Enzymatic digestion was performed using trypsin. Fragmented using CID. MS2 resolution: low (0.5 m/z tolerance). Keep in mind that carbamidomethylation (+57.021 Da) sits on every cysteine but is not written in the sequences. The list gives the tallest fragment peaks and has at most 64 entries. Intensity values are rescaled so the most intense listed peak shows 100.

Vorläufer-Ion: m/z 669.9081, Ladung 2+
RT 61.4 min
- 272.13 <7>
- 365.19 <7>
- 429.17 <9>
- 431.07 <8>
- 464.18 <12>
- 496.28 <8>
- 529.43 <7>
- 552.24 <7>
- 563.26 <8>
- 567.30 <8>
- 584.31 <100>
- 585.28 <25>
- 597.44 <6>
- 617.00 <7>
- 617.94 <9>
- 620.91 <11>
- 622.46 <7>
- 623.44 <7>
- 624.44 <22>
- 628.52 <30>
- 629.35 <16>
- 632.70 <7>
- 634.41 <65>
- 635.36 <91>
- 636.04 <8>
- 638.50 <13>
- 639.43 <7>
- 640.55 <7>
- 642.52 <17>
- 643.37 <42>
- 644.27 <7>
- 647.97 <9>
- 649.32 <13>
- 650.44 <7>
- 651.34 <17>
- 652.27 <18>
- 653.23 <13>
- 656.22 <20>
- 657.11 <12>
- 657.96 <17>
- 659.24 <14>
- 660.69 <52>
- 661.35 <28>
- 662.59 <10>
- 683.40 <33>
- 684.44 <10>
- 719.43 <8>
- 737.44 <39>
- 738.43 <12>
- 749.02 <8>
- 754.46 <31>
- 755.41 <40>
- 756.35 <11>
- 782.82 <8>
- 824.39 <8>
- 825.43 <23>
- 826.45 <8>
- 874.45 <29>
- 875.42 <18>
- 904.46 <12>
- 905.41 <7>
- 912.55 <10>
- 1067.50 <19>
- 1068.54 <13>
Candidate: LLSLSAAVPVNVR
Reliability: 90%
Could also be: none close
Chemical formula: C60H107N17O17
Theoretical neutral mass: 1337.8031 Da
Error: -1.1 ppm
Share of listed intensity explained: 35%
Bond coverage: 5 of 12
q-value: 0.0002
Precursor neutral mass: 1337.802 Da
Fragment ions:
b5-H2O	496.28
b6-H2O or y5-NH3	567.30
y5	584.31
b7	656.22
prec-H2O^2	660.69
y6	683.40
y6 M+1	684.44
b8-H2O	737.44
b8-H2O M+1	738.43
y7	754.46
b8	755.41
b8 M+1	756.35
y8	825.43
y8 M+1	826.45
y9	912.55